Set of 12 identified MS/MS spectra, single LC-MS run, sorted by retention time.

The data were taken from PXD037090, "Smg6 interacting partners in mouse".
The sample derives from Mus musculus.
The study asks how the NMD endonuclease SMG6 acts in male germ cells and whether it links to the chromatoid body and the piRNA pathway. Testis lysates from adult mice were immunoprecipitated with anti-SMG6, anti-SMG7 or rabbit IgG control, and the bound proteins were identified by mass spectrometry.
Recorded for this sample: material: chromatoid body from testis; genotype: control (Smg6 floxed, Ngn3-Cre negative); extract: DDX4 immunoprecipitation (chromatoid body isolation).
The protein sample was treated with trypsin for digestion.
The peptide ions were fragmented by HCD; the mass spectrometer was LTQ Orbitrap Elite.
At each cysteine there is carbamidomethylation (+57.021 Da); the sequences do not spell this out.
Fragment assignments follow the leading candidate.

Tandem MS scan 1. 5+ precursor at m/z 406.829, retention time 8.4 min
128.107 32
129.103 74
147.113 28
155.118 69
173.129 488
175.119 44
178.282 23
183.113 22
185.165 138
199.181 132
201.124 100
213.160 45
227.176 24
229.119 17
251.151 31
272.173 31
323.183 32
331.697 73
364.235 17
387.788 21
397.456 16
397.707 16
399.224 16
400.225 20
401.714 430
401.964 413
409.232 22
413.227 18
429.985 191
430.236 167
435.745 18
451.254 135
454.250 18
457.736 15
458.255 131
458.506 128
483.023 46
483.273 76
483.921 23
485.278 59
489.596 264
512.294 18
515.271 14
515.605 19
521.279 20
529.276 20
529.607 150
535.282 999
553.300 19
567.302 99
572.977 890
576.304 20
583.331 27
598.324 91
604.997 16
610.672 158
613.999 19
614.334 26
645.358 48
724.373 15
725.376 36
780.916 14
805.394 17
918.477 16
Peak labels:
mz,ion
175.12,y1 +R
272.17,y2 +P
409.23,y3 +H
331.70,y5^2 +PR
400.23,y6^2 +H
435.75,y7^2 +A
485.28,y8^2 +V
598.32,y10^2 +PE
399.22,y10^3
451.25,y11^3 +R
489.60,y12^3 +D
535.28,y13^3 +H
572.98,y14^3 +L
610.67,y15^3 +I
201.12,b2 +TV
645.36,y5-NH3
323.18,y5-NH3^2
725.38,y12-NH3^2
183.11,b2-H2O
458.26,b8-NH3^2
173.13,a2
185.17,internal-VI-CO
199.18,internal-IL-CO
213.16,internal-VI
227.18,internal-IL
229.12,internal-EV
251.15,internal-LH
364.24,internal-ILH
Best hit: TVILHDRPEVAHPRHPR (0.99)
PTMs: none; Chemical formula: C89H144N32O23; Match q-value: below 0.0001; From protein: SAFB-like transcription modulator (Sltm, Q8CH25)

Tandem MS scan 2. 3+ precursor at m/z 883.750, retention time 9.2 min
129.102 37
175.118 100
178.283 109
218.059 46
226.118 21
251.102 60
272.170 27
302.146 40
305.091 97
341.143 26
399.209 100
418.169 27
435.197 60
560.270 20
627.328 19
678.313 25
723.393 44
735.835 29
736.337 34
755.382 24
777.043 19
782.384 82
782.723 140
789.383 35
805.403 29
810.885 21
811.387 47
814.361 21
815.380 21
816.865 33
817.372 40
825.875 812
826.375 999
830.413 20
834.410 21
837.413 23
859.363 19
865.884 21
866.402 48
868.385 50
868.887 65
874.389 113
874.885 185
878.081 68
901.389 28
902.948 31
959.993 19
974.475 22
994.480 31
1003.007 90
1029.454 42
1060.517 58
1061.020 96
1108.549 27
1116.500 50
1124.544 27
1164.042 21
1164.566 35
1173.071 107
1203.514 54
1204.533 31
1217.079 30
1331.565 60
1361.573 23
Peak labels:
mz,ion
175.12,y1 +R
399.21,y3 +SH
755.38,y6 +QID
902.95,y15^2
1003.01,y17^2 +SL
1060.52,y18^2 +D
1124.54,y19^2 +Q
1173.07,y20^2 +P
782.38,y20^3
218.06,b2 +CG
305.09,b3 +S
1164.57,y20-NH3^2
874.89,b16-H2O^2
878.08,prec-NH3^3
341.14,internal-PQD
782.72,y20^3 iso1
1061.02,y18^2 iso1
Best hit: CGSPQDSLMSRPANQHKQIDSHR (0.90)
PTMs: only the fixed ones; Chemical formula: C106H173N39O37S2; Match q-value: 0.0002; From protein: Tudor domain-containing protein 1 (Tdrd1, Q99MV1)
Likely also present: DYRQSSGASSSSFSSGR, 2+, precursor 883.39. Ions: b3 435.20, y8 814.36, y11 1029.45, y13 1203.51

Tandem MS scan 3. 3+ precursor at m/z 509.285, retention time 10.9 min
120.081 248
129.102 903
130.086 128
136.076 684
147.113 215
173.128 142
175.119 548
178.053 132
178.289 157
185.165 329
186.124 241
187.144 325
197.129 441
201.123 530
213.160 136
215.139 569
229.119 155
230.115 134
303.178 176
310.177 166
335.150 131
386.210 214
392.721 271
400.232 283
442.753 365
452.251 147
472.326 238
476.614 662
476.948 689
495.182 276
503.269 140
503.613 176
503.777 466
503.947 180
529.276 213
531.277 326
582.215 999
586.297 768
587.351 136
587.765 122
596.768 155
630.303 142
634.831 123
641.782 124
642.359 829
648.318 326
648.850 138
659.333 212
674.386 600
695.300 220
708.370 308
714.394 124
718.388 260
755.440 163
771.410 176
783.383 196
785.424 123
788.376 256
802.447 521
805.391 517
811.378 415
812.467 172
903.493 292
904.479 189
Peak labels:
mz,ion
175.12,y1 +R
303.18,y2 +Q
529.28,y4 +PE
586.30,y5 +G
714.39,y6 +K
771.41,y7 +G
386.21,y7^2
442.75,y8^2 +I
186.12,b3^2 +TRL
642.36,b6 +GVD
755.44,b7 +I
812.47,b8 +G
503.61,prec-NH3^3
503.95,prec-NH3^3 iso1
Best hit: TRLGVDIGKGPEQR (0.99)
PTMs: none; Chemical formula: C64H112N22O21; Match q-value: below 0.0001; From protein: ADP/ATP translocase 4 (Slc25a31, Q3V132)

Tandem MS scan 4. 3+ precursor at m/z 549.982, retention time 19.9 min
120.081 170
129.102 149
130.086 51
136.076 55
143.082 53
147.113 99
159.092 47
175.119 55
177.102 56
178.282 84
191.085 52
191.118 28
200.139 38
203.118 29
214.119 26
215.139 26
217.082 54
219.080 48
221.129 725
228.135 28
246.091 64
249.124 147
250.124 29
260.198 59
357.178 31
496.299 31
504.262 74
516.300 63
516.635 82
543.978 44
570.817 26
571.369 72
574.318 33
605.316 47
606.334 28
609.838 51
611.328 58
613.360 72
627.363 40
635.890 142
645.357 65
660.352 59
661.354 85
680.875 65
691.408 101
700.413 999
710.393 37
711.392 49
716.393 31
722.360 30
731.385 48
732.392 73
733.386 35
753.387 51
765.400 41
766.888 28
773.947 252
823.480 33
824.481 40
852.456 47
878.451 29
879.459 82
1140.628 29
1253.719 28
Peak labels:
mz,ion
147.11,y1 +K
260.20,y2 +L
571.37,y9^2
635.89,y10^2 +E
700.41,y11^2 +E
773.95,y12^2 +F
516.30,y12^3
249.12,b2 +TF
129.10,y1-H2O
130.09,y1-NH3
613.36,y5-H2O
691.41,y11-H2O^2
221.13,a2
543.98,prec-H2O^3
120.08,immonium F
516.64,y12^3 iso1
Best hit: TFEELRLKEELLK (0.99)
PTMs: none; Chemical formula: C75H126N18O23; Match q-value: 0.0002; From protein: ATP-dependent RNA helicase DDX25 (Ddx25, Q9QY15)

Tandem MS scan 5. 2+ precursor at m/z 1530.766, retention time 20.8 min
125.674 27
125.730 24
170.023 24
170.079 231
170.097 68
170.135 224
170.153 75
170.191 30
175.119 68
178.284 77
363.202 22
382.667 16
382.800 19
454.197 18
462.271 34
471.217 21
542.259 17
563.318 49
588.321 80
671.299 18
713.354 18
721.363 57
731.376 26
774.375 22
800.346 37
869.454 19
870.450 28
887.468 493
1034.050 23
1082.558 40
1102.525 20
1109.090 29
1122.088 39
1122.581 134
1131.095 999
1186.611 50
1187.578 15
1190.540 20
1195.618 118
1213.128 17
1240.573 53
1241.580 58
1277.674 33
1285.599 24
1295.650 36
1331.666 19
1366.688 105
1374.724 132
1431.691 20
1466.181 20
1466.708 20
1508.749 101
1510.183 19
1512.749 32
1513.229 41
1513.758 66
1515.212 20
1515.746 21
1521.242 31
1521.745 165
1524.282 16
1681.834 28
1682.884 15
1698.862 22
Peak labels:
mz,ion
175.12,y1 +R
588.32,y4 +QRE
774.38,y6 +GE
887.47,y7 +L
1186.61,y10 +ALD
1698.86,y16
1034.05,y20^2
1082.56,y21^2 +P
1131.10,y22^2 +P
1195.62,y23^2 +E
1295.65,y25^2 +AE
1366.69,y27^2 +AA
471.22,b5
542.26,b6 +A
671.30,b7 +E
800.35,b8 +E
869.45,y7-H2O
870.45,y7-NH3
1513.76,y14-NH3
1681.83,y16-NH3
1122.09,y22-H2O^2
1122.58,y22-NH3^2
454.20,b5-NH3
1512.75,b16-H2O
1521.75,prec-H2O^2
363.20,internal-PPPA
462.27,internal-PPPAV
563.32,internal-PPPAVT
Best hit: AQEAAAEEPPPAVTPAASVSALDLGEQRER (0.90)
PTMs: none; Chemical formula: C129H210N38O48; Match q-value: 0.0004; From protein: Centromere protein V (Cenpv, Q9CXS4)

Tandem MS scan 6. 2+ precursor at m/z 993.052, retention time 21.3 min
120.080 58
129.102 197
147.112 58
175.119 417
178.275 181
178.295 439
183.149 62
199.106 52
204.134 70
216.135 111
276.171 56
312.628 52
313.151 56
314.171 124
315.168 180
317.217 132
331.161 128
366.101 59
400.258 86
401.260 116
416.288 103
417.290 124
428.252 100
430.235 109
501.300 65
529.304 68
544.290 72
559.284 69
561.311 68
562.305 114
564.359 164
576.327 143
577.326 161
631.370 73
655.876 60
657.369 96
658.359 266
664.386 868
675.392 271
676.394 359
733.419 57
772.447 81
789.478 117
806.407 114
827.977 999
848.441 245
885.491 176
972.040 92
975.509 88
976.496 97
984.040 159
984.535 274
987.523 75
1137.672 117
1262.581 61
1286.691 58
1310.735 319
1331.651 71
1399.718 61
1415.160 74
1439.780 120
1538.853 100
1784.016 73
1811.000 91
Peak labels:
mz,ion
175.12,y1 +R
848.44,y6
664.39,y10^2
827.98,y13^2 +VVE
885.49,y14^2 +D
216.14,b2 +SK
331.16,b3 +D
430.24,b4 +V
529.30,b5 +V
1137.67,b10
1811.00,b15
987.52,y7-NH3
1310.74,y10-NH3
655.88,y10-NH3^2
1439.78,y11-NH3
1538.85,y12-NH3
199.11,b2-NH3
313.15,b3-H2O
984.04,prec-H2O^2
984.54,prec-NH3^2
314.17,internal-DVV
Best hit: SKDVVEPLLRPQWYVR (0.90)
PTMs: none; Chemical formula: C92H145N25O24; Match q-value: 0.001; From protein: Valine--tRNA ligase (Vars1, Q9Z1Q9)

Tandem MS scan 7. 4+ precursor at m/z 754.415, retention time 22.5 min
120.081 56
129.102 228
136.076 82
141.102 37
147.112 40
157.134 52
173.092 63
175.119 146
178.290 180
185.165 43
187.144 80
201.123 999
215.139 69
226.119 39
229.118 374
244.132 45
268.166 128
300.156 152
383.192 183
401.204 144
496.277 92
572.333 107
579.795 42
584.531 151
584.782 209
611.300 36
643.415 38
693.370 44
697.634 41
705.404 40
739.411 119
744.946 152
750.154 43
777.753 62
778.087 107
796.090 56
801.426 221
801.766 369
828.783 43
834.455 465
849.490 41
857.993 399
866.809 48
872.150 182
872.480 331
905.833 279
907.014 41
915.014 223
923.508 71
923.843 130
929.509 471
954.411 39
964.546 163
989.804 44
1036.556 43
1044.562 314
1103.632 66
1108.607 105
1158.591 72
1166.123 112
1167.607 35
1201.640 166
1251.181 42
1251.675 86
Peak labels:
mz,ion
175.12,y1 +R
643.42,y5
1103.63,y9
744.95,y12^2 +TKR
857.99,y14^2 +PE
572.33,y14^3
915.01,y15^2 +N
964.55,y16^2 +V
1044.56,y17^2 +C
1108.61,y18^2 +K
739.41,y18^3
1166.12,y19^2 +D
777.75,y19^3
1201.64,y20^2 +A
801.43,y20^3
1251.18,y21^2 +V
834.46,y21^3
872.15,y22^3 +I
905.83,y23^3 +T
929.51,y24^3 +A
229.12,b2 +DI
300.16,b3 +A
401.20,b4 +T
866.81,b23^3
849.49,y14-NH3^2
383.19,b4-H2O
496.28,b5-H2O
201.12,a2
750.15,prec-NH3^4
173.09,internal-AT
187.14,internal-TI-CO
215.14,internal-TI
136.08,immonium Y
778.09,y19^3 iso1
801.77,y20^3 iso1
872.48,y22^3 iso1
1251.68,y21^2 iso1
Best hit: DIATIVADKCVNPETKRPYTVILIER (0.99)
PTMs: only the fixed ones; Chemical formula: C133H224N36O41S; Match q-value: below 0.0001; From protein: Ribosome maturation protein SBDS (Sbds, P70122)

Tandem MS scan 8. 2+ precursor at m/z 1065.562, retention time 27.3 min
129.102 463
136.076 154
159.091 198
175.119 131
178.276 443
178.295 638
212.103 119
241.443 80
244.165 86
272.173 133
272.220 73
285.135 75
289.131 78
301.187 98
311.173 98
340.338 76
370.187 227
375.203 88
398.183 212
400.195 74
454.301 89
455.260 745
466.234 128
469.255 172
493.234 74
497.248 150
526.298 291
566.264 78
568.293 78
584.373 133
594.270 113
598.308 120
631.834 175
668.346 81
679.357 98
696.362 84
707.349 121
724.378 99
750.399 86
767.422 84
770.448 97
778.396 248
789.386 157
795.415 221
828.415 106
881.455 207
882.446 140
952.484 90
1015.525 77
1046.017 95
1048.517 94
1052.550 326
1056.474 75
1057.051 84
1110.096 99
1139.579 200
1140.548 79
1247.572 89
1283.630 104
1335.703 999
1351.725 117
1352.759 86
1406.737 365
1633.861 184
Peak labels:
mz,ion
301.19,y3 +PGK
455.26,y5 +PG
526.30,y6 +A
1052.55,y11
1139.58,y12 +S
1335.70,y14 +PV
668.35,y14^2
1406.74,y15 +A
1633.86,y17 +NL
212.10,b3 +GPG
398.18,b4 +W
497.25,b5 +V
724.38,b7 +NL
795.42,b8 +A
129.10,y1-H2O
881.46,y9-NH3
594.27,b6-NH3
707.35,b7-NH3
778.40,b8-NH3
370.19,a4
469.26,a5
767.42,a8
1057.05,prec-NH3^2
400.20,internal-WVN
159.09,immonium W
Best hit: GPGWVNLAPVSPGQLMAPGPGK (0.90)
PTMs: none; Chemical formula: C97H152N26O26S; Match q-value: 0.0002; From protein: Septin-9 (Septin12, A0A2R8VJU7)

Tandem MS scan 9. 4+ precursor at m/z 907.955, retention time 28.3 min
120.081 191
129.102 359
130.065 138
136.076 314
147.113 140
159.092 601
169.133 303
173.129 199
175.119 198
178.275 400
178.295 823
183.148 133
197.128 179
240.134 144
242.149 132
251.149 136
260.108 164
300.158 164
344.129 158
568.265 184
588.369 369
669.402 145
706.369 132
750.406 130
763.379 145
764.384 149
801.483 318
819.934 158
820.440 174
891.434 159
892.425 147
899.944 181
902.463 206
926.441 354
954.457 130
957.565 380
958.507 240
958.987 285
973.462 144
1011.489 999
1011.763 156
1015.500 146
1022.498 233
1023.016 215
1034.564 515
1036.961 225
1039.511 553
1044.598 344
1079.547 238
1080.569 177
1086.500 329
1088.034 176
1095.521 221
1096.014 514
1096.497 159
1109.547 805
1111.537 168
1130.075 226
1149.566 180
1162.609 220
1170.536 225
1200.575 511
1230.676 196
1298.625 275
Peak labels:
mz,ion
147.11,y1 +K
568.27,y4 +YEE
1109.55,y19^2
1079.55,y27^3
763.38,b6
926.44,b7 +Y
1039.51,b8 +I
1298.63,b10 +MQ
706.37,b11^2 +L
1011.49,b17^2
129.10,y1-H2O
954.46,y16-NH3^2
1022.50,b8-NH3
344.13,internal-PMD
136.08,immonium Y
Best hit: YTQRVDYIMQLPVPMDAALNKEELLEYEEK (0.90)
PTMs: none; Chemical formula: C162H254N38O52S2; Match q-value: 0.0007; From protein: Ubiquitin carboxyl-terminal hydrolase 5 (Usp5, P56399)

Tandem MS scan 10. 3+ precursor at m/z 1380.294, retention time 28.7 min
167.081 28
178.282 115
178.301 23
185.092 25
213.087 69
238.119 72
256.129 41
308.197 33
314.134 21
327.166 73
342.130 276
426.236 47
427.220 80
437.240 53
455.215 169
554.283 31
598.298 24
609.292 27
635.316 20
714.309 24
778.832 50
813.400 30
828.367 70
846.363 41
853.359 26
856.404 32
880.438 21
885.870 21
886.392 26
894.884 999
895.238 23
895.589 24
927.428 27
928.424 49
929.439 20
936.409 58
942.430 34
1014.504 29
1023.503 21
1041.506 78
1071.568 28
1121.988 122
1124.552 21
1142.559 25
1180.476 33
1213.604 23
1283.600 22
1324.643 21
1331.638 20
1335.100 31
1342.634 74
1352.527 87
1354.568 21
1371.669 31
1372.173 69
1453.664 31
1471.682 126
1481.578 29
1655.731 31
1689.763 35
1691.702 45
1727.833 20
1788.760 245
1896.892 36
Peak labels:
mz,ion
936.41,y8
1180.48,y10 +ED
1352.53,y12 +GD
1481.58,y13 +E
1691.70,y15 +PL
846.36,y15^2
1788.76,y16 +P
894.88,y16^2
1121.99,y20^2
813.40,b8
942.43,b9 +E
1041.51,b10 +V
1142.56,b11 +T
1213.60,b12 +A
1342.63,b13 +E
1471.68,b14 +E
1896.89,b19
885.87,y16-H2O^2
1023.50,b10-H2O
1124.55,b11-H2O
1324.64,b13-H2O
1453.66,b14-H2O
167.08,internal-PS-H2O
185.09,internal-PS
213.09,internal-PD
238.12,internal-PSA-H2O
256.13,internal-PSA
308.20,internal-IPP
314.13,internal-EPS
327.17,internal-PSAA
342.13,internal-PDE
426.24,internal-PSAAV
437.24,internal-EIPP
455.22,internal-PDEI
609.29,internal-PPLEGD
Best hit: LGLGIDEDEVTAEEPSAAVPDEIPPLEGDEDASRMEEVD (0.90)
PTMs: none; Chemical formula: C173H272N42O73S; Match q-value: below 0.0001; From protein: Heat shock protein HSP 90-beta (Hsp90ab1, P11499)

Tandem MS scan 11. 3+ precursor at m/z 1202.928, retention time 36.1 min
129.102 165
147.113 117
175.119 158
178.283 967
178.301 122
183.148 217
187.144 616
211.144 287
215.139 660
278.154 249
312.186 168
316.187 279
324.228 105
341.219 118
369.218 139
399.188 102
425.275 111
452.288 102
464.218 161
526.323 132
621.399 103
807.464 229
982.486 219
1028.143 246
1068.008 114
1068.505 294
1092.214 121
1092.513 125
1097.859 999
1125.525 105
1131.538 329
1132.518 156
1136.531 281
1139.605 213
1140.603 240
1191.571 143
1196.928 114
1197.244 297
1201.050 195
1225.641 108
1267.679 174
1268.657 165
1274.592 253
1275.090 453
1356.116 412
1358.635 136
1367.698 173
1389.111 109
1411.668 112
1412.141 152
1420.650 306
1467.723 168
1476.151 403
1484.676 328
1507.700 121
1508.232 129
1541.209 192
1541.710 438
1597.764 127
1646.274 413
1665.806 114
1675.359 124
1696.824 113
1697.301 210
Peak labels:
mz,ion
147.11,y1 +K
278.15,y2 +M
464.22,y4 +GE
1068.01,y19^2
1136.53,y20^2 +H
1201.05,y21^2 +E
1274.59,y22^2 +F
1356.12,y23^2 +Y
1420.65,y24^2 +E
1484.68,y25^2 +Q
1541.21,y26^2 +I
1597.76,y27^2 +I
1646.27,y28^2 +P
1097.86,y28^3
1696.82,y29^2 +T
1131.54,y29^3
215.14,b2 +TL
316.19,b3 +T
526.32,b5 +PI
129.10,y1-H2O
1411.67,y24-H2O^2
1412.14,y24-NH3^2
1476.15,y25-NH3^2
621.40,b6-H2O
187.14,a2
1196.93,prec-H2O^3
1197.24,prec-NH3^3
183.15,internal-PI-CO
211.14,internal-PI
324.23,internal-PII
341.22,internal-LNL
425.28,internal-LTPI
452.29,internal-PIIQ
1275.09,y22^2 iso1
1541.71,y26^2 iso1
Best hit: TLTPIIQEYFEHGDTNEVAEMLRDLNLGEMK (0.90)
PTMs: none; Chemical formula: C157H248N40O53S2; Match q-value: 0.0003; From protein: Programmed cell death protein 4 (Pdcd4, Q61823)

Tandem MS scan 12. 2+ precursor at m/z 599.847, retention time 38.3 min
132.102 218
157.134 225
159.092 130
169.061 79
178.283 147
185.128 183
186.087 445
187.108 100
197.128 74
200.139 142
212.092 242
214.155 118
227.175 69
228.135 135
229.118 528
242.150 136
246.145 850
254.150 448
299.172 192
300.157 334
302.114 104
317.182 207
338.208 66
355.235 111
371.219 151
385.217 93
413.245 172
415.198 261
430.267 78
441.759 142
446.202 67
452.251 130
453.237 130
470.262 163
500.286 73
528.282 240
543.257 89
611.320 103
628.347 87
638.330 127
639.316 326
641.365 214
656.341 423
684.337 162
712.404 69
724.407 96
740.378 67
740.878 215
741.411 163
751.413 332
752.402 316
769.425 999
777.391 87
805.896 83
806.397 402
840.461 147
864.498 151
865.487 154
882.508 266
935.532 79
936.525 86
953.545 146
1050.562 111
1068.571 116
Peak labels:
mz,ion
132.10,y1 +L
246.15,y2 +N
317.18,y3 +A
430.27,y4 +L
242.15,b2 +QL
355.24,b3 +L
470.26,b4 +D
656.34,b5 +W
769.43,b6 +L
882.51,b7 +L
953.55,b8 +A
228.14,y2-H2O
229.12,y2-NH3
299.17,y3-H2O
300.16,y3-NH3
712.40,y6-NH3
338.21,b3-NH3
452.25,b4-H2O
453.24,b4-NH3
638.33,b5-H2O
639.32,b5-NH3
751.41,b6-H2O
752.40,b6-NH3
864.50,b7-H2O
865.49,b7-NH3
935.53,b8-H2O
936.53,b8-NH3
1050.56,b9-NH3
214.16,a2
628.35,a5
157.13,internal-LA-CO
185.13,internal-LA
186.09,internal-AN
227.18,internal-LL
302.11,internal-DW
415.20,internal-LDW
528.28,internal-LLDW
159.09,immonium W
Best hit: QLLDWLLANL (0.99)
PTMs: none; Chemical formula: C57H91N13O15; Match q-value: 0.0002